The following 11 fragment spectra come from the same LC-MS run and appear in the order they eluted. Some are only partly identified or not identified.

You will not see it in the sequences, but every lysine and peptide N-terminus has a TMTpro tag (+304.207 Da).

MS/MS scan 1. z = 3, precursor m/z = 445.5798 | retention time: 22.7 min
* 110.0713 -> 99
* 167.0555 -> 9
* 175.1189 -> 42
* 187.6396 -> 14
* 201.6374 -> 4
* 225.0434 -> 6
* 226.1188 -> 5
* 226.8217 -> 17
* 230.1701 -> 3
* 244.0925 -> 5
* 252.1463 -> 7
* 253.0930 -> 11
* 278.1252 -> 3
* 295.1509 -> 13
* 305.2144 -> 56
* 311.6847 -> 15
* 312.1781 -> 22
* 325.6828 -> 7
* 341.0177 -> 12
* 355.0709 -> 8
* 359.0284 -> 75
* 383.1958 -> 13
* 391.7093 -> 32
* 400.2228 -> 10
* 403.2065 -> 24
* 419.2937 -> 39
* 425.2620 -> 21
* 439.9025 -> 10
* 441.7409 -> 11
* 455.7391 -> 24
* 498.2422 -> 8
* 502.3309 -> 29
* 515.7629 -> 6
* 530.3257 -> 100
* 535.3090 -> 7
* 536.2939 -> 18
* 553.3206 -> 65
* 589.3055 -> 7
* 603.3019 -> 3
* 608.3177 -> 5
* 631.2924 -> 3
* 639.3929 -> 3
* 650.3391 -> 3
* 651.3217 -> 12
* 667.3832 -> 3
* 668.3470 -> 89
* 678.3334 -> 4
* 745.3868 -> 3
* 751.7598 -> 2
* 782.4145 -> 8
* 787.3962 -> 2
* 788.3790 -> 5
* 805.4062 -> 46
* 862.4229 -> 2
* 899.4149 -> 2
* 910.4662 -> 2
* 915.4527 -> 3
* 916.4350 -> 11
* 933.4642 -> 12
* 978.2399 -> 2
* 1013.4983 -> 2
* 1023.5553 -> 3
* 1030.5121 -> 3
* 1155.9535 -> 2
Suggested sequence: PQHDQLHR, 99%
Chemical formula: C51[13C]7H92N18[15N]2O16; Order not fixed by the main ion series: none
Ions assigned:
mz,ion
175.1189,y1 +R
312.1781,y2 +H
425.2620,y3 +L
553.3206,y4 +Q
668.3470,y5 +D
805.4062,y6 +H
403.2065,y6 2+
933.4642,y7 +Q
530.3257,b2 +PQ
667.3832,b3 +H
782.4145,b4 +D
391.7093,b4 2+
910.4662,b5 +Q
455.7391,b5 2+
1023.5553,b6 +L
295.1509,y2-NH3
535.3090,y4-H2O
536.2939,y4-NH3
650.3391,y5-H2O
651.3217,y5-NH3
787.3962,y6-H2O
788.3790,y6-NH3
915.4527,y7-H2O
916.4350,y7-NH3
325.6828,b3-NH3 2+
383.1958,b4-NH3 2+
502.3309,a2
639.3929,a3
439.9025,precursor-NH3 3+
244.0925,DQ internal
253.0930,HD internal
110.0713,H immonium
305.2144,intact tag

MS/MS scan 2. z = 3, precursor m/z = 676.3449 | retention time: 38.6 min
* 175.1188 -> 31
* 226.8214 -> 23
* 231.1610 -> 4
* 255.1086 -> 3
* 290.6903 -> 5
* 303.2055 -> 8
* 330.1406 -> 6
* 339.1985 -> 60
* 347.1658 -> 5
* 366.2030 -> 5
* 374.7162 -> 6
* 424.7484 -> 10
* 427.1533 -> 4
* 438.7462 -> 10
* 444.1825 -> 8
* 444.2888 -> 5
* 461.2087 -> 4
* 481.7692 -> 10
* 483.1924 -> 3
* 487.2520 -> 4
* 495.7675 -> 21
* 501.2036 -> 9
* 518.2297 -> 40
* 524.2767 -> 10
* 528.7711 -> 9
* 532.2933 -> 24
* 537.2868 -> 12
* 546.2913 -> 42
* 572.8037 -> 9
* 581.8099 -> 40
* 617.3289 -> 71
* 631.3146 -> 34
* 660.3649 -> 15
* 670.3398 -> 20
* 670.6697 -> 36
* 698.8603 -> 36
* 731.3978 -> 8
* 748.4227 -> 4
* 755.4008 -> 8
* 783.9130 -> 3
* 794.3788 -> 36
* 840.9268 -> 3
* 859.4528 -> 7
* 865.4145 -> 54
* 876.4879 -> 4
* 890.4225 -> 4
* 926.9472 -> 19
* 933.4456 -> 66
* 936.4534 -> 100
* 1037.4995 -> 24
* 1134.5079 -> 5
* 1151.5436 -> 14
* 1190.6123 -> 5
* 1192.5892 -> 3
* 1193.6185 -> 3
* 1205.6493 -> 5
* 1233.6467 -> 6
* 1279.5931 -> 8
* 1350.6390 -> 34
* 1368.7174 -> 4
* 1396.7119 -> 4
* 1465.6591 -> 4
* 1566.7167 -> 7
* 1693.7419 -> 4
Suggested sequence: RTDAQNTAAYIGNGDR, 99%
Chemical formula: C77[13C]7H136N26[15N]2O30; Order not fixed by the main ion series: G14-D15
Ions assigned:
mz,ion
175.1188,y1 +R
347.1658,y3 +GD
461.2087,y4 +N
518.2297,y5 +G
631.3146,y6 +I
794.3788,y7 +Y
865.4145,y8 +A
936.4534,y9 +A
1037.4995,y10 +T
1151.5436,y11 +N
1279.5931,y12 +Q
1350.6390,y13 +A
1465.6591,y14 +D
1566.7167,y15 +T
231.1610,b1 2+ +R
339.1985,b3 2+ +TD
748.4227,b4 +A
374.7162,b4 2+
876.4879,b5 +Q
438.7462,b5 2+
495.7675,b6 2+ +N
546.2913,b7 2+ +T
581.8099,b8 2+ +A
1233.6467,b9 +A
617.3289,b9 2+
1396.7119,b10 +Y
698.8603,b10 2+
755.4008,b11 2+ +I
783.9130,b12 2+ +G
840.9268,b13 2+ +N
330.1406,y3-NH3
444.1825,y4-NH3
501.2036,y5-NH3
1134.5079,y11-NH3
660.3649,b3-NH3
731.3978,b4-NH3
366.2030,b4-NH3 2+
859.4528,b5-NH3
487.2520,b6-NH3 2+
537.2868,b7-H2O 2+
572.8037,b8-H2O 2+
1205.6493,a9
1368.7174,a10
670.3398,precursor-H2O 3+
670.6697,precursor-NH3 3+

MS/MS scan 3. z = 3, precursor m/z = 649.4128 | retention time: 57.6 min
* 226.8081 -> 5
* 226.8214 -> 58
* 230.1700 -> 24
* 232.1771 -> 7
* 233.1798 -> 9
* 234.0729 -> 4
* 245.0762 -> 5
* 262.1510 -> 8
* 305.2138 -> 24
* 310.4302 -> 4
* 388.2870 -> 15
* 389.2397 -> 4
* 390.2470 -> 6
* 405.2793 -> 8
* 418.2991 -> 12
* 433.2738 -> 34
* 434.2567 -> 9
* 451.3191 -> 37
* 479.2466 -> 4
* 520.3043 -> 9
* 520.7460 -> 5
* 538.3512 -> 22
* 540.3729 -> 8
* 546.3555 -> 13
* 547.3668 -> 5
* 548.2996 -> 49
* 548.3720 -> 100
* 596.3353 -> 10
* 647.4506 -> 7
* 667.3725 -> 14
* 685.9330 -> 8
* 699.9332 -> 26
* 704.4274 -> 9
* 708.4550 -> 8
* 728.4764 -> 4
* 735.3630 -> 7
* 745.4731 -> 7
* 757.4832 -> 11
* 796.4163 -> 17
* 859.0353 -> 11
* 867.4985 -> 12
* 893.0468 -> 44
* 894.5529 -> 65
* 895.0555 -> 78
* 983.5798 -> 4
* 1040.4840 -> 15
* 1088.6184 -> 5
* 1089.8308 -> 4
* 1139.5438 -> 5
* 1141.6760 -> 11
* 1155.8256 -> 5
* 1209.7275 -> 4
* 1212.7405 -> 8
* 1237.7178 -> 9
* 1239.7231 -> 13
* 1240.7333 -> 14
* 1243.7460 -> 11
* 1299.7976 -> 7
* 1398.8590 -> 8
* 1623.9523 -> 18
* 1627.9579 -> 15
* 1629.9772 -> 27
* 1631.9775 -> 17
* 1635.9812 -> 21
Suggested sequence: QLTGYKVPK, 99%
Chemical formula: C72[13C]21H155N15[15N]6O22; Order not fixed by the main ion series: T3-G4
Ions assigned:
mz,ion
451.3191,y1 +K
548.3720,y2 +P
647.4506,y3 +V
540.3729,y4 2+ +K
757.4832,y8 2+
433.2738,b1 +Q
546.3555,b2 +L
704.4274,b4 +TG
867.4985,b5 +Y
1299.7976,b6 +K
1398.8590,b7 +V
699.9332,b7 2+
405.2793,a1
305.2138,intact tag

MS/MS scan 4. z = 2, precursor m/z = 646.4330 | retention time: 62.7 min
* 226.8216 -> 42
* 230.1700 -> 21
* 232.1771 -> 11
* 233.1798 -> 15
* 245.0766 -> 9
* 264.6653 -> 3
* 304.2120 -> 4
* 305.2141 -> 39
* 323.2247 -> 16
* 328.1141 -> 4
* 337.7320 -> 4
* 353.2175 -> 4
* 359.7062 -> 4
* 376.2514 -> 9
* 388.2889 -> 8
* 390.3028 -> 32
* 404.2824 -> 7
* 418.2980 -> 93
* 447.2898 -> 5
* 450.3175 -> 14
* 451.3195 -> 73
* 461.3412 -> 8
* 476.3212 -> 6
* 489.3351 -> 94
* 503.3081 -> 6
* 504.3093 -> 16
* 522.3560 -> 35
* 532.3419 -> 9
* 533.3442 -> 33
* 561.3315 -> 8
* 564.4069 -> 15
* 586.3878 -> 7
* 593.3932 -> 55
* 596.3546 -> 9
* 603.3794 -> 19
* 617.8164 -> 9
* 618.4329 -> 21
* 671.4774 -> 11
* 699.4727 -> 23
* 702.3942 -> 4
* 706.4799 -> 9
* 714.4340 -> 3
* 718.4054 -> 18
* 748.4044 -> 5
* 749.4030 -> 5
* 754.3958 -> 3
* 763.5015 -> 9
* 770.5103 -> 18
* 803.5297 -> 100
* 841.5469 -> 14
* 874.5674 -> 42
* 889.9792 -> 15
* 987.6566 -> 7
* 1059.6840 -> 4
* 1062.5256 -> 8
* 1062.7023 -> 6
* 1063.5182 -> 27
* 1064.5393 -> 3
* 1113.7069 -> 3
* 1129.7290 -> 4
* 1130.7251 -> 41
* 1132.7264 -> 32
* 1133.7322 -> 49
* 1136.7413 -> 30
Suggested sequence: LAPIAAK, 99%
Chemical formula: C48[13C]14H108N10[15N]4O14; Order not fixed by the main ion series: none
Ions assigned:
mz,ion
451.3195,y1 +K
522.3560,y2 +A
593.3932,y3 +A
706.4799,y4 +I
803.5297,y5 +P
874.5674,y6 +A
418.2980,b1 +L
489.3351,b2 +A
586.3878,b3 +P
699.4727,b4 +I
770.5103,b5 +A
841.5469,b6 +A
390.3028,a1
461.3412,a2
671.4774,a4
353.2175,APIA internal
305.2141,intact tag

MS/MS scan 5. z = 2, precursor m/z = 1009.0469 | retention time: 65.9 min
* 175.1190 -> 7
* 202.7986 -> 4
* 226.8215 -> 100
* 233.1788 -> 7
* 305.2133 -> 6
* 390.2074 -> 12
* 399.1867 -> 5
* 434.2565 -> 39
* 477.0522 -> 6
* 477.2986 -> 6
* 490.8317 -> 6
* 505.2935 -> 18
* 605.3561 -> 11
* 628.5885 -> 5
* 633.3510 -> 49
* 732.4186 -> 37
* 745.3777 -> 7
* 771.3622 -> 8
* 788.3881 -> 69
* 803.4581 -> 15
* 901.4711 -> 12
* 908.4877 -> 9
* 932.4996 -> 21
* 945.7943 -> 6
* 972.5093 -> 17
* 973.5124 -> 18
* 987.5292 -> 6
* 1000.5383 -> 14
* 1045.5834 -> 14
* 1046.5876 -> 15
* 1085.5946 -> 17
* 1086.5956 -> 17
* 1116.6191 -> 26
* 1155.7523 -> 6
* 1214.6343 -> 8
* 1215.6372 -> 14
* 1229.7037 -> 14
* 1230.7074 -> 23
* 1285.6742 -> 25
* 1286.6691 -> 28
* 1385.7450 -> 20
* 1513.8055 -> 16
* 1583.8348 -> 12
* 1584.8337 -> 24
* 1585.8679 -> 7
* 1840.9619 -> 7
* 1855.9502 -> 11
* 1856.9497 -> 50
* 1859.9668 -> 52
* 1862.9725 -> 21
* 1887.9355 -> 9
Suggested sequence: EAQVAELAIPTAESQR, 99%
Chemical formula: C80[13C]7H146N22[15N]2O30; Order not fixed by the main ion series: P10-E13, S14-Q15
Ions assigned:
mz,ion
175.1190,y1 +R
390.2074,y3 +SQ
788.3881,y7
901.4711,y8 +I
972.5093,y9 +A
1085.5946,y10 +L
1214.6343,y11 +E
1285.6742,y12 +A
1583.8348,y15 +AQV
434.2565,b1 +E
505.2935,b2 +A
633.3510,b3 +Q
732.4186,b4 +V
803.4581,b5 +A
932.4996,b6 +E
1045.5834,b7 +L
1116.6191,b8 +A
1229.7037,b9 +I
771.3622,y7-NH3
477.2986,a2
605.3561,a3
1000.5383,precursor-NH3 2+
399.1867,PTAE internal
305.2133,intact tag
973.5124,y9 isotope
1046.5876,b7 isotope
1086.5956,y10 isotope
1286.6691,y12 isotope

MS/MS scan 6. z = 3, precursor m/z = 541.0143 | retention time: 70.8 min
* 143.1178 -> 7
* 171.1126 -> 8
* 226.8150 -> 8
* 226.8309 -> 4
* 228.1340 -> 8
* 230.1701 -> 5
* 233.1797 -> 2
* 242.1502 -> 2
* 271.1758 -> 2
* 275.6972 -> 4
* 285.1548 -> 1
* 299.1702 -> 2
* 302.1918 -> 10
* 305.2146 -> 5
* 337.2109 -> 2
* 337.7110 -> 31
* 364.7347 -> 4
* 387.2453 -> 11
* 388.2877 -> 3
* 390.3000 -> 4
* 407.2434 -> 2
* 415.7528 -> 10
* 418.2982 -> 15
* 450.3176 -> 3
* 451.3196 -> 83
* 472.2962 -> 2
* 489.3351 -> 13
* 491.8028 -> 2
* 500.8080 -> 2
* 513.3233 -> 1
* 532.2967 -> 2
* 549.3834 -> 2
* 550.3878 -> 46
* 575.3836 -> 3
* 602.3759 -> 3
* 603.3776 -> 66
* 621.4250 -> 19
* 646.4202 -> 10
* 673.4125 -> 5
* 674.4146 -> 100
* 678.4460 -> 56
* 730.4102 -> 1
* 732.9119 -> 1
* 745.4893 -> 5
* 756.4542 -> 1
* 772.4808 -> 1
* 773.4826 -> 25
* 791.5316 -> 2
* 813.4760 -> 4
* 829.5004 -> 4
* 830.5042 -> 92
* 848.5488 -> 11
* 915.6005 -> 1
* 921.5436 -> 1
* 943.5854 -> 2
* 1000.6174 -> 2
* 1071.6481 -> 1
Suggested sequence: LANAVGIGAVK, 99%
Chemical formula: C61[13C]14H131N15[15N]4O19; Order not fixed by the main ion series: none
Ions assigned:
mz,ion
451.3196,y1 +K
550.3878,y2 +V
275.6972,y2 2+
621.4250,y3 +A
678.4460,y4 +G
791.5316,y5 +I
848.5488,y6 +G
602.3759,y10 2+
418.2982,b1 +L
489.3351,b2 +A
603.3776,b3 +N
674.4146,b4 +A
773.4826,b5 +V
830.5042,b6 +G
943.5854,b7 +I
1000.6174,b8 +G
1071.6481,b9 +A
756.4542,b5-NH3
813.4760,b6-NH3
390.3000,a1
575.3836,a3
646.4202,a4
745.4893,a5
143.1178,AV-CO internal
171.1126,AV internal
228.1340,AVG internal
242.1502,IGA internal
285.1548,NAV internal
299.1702,GIGA internal
305.2146,intact tag

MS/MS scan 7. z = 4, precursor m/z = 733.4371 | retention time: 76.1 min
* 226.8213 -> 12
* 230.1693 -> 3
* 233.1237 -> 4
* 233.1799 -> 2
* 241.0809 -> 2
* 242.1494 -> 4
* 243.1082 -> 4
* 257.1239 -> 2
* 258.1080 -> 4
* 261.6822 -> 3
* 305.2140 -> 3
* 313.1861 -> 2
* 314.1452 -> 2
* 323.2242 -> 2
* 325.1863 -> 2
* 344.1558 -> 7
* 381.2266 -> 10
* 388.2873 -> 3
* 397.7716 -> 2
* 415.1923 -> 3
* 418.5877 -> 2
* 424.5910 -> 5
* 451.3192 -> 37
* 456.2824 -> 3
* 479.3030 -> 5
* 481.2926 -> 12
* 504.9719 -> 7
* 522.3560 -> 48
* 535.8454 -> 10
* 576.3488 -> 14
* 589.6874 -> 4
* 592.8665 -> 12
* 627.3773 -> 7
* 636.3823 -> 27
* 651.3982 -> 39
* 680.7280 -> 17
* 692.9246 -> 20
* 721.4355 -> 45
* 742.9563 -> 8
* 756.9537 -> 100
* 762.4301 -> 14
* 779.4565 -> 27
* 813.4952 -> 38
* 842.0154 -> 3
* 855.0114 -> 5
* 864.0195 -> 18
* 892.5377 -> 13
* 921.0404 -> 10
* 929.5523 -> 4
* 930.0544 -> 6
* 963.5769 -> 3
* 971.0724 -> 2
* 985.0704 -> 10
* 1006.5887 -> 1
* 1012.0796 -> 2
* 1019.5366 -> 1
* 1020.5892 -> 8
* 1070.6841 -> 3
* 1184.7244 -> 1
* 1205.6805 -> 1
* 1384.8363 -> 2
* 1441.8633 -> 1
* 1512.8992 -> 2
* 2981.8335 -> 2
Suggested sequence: KGYINSLGALTGGQALQQAK, 99%
Chemical formula: C112[13C]21H223N29[15N]6O37; Order not fixed by the main ion series: K1-G2, L16-Q18
Ions assigned:
mz,ion
451.3192,y1 +K
522.3560,y2 +A
261.6822,y2 2+
397.7716,b2 2+ +KG
479.3030,b3 2+ +Y
1070.6841,b4 +I
535.8454,b4 2+
1184.7244,b5 +N
592.8665,b5 2+
636.3823,b6 2+ +S
1384.8363,b7 +L
692.9246,b7 2+
1441.8633,b8 +G
721.4355,b8 2+
1512.8992,b9 +A
756.9537,b9 2+
813.4952,b10 2+ +L
864.0195,b11 2+ +T
892.5377,b12 2+ +G
921.0404,b13 2+ +G
985.0704,b14 2+ +Q
1020.5892,b15 2+ +A
381.2266,y4-NH3 2+
627.3773,b6-H2O 2+
855.0114,b11-H2O 2+
1012.0796,b15-NH3 2+
242.1494,LQ internal
243.1082,GGQ internal
257.1239,QQ internal
313.1861,QAL internal
314.1452,GGQA internal
344.1558,TGGQ internal
305.2140,intact tag

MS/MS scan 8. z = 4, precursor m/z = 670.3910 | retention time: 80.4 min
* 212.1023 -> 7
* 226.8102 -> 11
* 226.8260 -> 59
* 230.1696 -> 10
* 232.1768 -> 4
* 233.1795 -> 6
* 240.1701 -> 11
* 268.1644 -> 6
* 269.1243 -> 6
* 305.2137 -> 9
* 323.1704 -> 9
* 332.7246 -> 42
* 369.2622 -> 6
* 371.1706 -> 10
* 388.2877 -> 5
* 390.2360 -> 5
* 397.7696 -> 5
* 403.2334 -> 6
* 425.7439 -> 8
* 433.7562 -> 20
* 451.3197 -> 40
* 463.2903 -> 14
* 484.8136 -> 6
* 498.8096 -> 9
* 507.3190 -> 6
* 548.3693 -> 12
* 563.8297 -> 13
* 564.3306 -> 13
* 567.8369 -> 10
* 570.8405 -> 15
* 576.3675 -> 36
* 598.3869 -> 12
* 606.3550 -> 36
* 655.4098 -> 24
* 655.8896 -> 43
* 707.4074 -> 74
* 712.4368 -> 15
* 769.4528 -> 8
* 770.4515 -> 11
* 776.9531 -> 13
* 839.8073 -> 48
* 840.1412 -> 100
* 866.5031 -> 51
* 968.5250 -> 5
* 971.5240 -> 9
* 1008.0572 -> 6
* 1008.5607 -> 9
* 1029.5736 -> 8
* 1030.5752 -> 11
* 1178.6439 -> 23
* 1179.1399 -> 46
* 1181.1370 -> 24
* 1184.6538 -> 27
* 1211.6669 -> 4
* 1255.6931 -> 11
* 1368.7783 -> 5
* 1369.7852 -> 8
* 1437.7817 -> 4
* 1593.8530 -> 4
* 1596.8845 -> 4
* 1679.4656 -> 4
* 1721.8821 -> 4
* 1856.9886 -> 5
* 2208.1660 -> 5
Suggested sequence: KGMASGAVIESFLDKGR, 99%
Chemical formula: C100[13C]21H203N25[15N]6O33S; Order not fixed by the main ion series: S5-G6, S11-L13, K15-R17
Ions assigned:
mz,ion
332.7246,y3 2+ +KGR
390.2360,y4 2+ +D
563.8297,y7 2+ +SFL
1255.6931,y8 +E
1368.7783,y9 +I
971.5240,y16 2+
369.2622,b1 2+ +K
397.7696,b2 2+ +G
463.2903,b3 2+ +M
498.8096,b4 2+ +A
570.8405,b6 2+ +SG
606.3550,b7 2+ +A
655.8896,b8 2+ +V
712.4368,b9 2+ +I
776.9531,b10 2+ +E
1008.0572,b14 2+
305.2137,intact tag
564.3306,y7 2+ isotope
1008.5607,b14 2+ isotope
1369.7852,y9 isotope

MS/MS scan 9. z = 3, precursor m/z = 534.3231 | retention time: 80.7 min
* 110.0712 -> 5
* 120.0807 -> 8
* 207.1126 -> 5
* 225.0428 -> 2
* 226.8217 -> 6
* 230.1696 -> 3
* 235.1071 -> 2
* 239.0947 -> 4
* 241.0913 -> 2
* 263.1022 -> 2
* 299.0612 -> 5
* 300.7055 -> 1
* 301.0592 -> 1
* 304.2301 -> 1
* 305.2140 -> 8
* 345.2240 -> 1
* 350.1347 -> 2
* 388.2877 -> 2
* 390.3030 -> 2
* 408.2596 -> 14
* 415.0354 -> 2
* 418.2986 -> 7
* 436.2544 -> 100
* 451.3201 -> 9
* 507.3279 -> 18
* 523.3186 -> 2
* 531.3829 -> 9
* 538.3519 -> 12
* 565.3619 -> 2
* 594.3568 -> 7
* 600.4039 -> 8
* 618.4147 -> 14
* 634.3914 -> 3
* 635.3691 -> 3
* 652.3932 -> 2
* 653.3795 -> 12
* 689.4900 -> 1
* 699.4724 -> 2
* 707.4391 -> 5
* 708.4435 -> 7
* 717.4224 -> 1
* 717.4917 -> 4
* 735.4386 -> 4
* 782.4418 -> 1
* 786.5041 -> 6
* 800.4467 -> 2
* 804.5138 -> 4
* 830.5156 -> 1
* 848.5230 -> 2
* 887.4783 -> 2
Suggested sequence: FAALLESNK, 90%
Chemical formula: C61[13C]14H123N13[15N]4O20; Order not fixed by the main ion series: F1-A2, L5-E6
Ions assigned:
mz,ion
451.3201,y1 +K
565.3619,y2 +N
652.3932,y3 +S
523.3186,b2 +FA
594.3568,b3 +A
707.4391,b4 +L
635.3691,y3-NH3
120.0807,F immonium
305.2140,intact tag

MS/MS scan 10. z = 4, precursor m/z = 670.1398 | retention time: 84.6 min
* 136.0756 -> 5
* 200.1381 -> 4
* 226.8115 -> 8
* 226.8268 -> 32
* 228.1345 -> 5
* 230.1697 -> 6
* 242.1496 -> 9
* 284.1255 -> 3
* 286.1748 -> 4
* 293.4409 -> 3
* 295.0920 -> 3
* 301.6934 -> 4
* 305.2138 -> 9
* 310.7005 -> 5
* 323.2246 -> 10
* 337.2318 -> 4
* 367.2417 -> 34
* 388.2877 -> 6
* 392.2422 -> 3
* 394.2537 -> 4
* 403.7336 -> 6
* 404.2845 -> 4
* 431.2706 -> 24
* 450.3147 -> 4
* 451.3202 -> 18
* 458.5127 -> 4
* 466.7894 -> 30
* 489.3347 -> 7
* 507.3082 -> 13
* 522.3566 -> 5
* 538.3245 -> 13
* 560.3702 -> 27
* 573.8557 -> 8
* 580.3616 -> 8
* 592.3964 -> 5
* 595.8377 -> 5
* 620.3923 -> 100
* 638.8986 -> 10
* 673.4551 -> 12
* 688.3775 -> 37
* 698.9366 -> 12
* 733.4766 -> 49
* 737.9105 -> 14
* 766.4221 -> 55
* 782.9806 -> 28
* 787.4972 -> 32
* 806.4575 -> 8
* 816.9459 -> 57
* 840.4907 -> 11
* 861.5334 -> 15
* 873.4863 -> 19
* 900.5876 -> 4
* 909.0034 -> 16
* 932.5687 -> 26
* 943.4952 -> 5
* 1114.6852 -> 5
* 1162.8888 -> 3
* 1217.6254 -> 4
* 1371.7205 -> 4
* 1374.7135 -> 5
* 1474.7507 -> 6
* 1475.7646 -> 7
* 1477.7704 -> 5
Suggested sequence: TTLLQAITGVNADRLPEEK, 99%
Chemical formula: C105[13C]14H203N27[15N]4O37; Order not fixed by the main ion series: T1-T2, N11-A12, R14-L15, P16-E17
Ions assigned:
mz,ion
451.3202,y1 +K
580.3616,y2 +E
806.4575,y4 +PE
403.7336,y4 2+
538.3245,y6 2+ +RL
595.8377,y7 2+ +D
688.3775,y9 2+ +NA
737.9105,y10 2+ +V
766.4221,y11 2+ +G
816.9459,y12 2+ +T
873.4863,y13 2+ +I
909.0034,y14 2+ +A
507.3082,b2 +TT
620.3923,b3 +L
733.4766,b4 +L
861.5334,b5 +Q
932.5687,b6 +A
592.3964,a3
242.1496,LQ internal
286.1748,AIT internal
367.2417,RLP internal
305.2138,intact tag

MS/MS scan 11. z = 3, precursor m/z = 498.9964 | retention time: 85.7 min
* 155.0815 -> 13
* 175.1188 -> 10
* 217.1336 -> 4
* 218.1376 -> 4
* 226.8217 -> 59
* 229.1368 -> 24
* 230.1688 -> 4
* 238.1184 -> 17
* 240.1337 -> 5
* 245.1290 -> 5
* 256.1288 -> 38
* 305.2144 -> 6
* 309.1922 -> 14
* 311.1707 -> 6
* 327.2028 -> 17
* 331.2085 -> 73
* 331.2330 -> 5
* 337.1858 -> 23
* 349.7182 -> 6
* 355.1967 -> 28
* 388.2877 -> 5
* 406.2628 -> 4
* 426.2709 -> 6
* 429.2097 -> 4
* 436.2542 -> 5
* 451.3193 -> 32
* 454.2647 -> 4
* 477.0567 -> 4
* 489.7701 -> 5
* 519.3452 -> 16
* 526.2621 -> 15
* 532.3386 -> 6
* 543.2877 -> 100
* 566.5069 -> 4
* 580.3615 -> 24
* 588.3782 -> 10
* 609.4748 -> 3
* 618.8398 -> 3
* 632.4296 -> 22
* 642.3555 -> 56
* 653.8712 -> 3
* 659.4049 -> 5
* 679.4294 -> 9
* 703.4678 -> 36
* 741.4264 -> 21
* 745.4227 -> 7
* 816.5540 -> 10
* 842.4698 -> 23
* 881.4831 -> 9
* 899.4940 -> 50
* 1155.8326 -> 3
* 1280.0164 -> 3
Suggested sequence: TLLALVEK, 50%; TLIALVEK, 50%
Ions assigned (best match):
mz,ion
451.3193,y1 +K
580.3615,y2 +E
679.4294,y3 +V
406.2628,b1 +T
519.3452,b2 +L
632.4296,b3 +L
703.4678,b4 +A
816.5540,b5 +L
305.2144,intact tag

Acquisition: Enzyme: trypsin. The mass spectrometer was Orbitrap Fusion Lumos.